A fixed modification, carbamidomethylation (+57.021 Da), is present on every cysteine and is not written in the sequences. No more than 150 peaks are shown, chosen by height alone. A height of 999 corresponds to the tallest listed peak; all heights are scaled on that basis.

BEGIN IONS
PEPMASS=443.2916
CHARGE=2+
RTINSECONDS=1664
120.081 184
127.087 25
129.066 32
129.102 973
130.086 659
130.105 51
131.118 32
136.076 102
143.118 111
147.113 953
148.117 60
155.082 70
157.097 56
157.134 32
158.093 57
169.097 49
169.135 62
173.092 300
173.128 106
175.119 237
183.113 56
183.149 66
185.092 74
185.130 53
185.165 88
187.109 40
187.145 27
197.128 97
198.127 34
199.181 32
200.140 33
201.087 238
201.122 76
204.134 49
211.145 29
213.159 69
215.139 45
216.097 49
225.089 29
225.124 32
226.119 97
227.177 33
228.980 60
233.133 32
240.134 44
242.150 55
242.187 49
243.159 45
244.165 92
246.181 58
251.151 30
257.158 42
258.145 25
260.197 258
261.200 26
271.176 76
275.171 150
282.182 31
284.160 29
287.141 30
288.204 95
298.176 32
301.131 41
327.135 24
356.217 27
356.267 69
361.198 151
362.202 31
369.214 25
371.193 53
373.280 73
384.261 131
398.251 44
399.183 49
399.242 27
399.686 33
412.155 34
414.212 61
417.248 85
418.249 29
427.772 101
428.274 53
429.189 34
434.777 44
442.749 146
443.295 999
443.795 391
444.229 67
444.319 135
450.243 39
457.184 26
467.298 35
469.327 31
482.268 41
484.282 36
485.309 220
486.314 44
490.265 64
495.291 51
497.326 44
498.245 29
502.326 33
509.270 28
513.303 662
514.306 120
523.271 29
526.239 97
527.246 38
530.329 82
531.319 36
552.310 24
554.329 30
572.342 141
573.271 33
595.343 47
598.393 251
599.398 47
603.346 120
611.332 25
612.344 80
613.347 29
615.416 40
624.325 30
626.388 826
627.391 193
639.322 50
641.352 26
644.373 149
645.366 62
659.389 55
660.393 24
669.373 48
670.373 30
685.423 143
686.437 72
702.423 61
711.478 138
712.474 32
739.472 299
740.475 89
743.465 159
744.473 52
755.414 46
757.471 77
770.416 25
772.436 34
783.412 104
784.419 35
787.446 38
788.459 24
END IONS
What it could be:
  K[Methyl]GAIELLK	strong
Formula: C41H76N10O11
Calculated monoisotopic mass: 884.5695 Da
Error: -1.0 ppm
Matched intensity: 55%
Cleavages seen: 7 of 7
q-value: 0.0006
Residues whose order the peaks leave open: none
Explained peaks:
* 443.295 = p++
* 129.102 = y1-H2O
* 147.113 = y1
* 626.388 = b6
* 513.303 = b5
* 130.086 = y1-NH3
* 443.795 = p++ isotope
* 739.472 = b7
* 260.197 = y2
* 598.393 = a6
* 485.309 = a5
* 627.391 = b6 isotope
* 743.465 = y7
* 711.478 = a7
* 384.261 = b4
* 514.306 = b5 isotope
* 740.475 = b7 isotope
* 271.176 = b3
* 373.280 = y3
* 686.437 = y6
* 356.267 = a4
* 148.117 = y1 isotope
* 183.113 = b2-NH3
* 242.150 = GAI internal
* 371.193 = GAIE internal
* 744.473 = y7 isotope
* 130.105 = y1-H2O isotope
* 495.291 = b5-H2O
* 242.187 = y2-H2O
* 599.398 = a6 isotope
* 434.777 = p-NH3++
* 486.314 = a5 isotope
* 257.158 = b5++
* 615.416 = y5
* 502.326 = y4
* 200.140 = b2
* 356.217 = IEL internal
* 261.200 = y2 isotope

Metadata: Sample conditions: organism: Metallosphaera javensis; material: whole cells; treatment: none (host monoculture). Digestion protease: trypsin. For these measurements the instrument was Orbitrap Exploris 480 and fragmentation was done by HCD.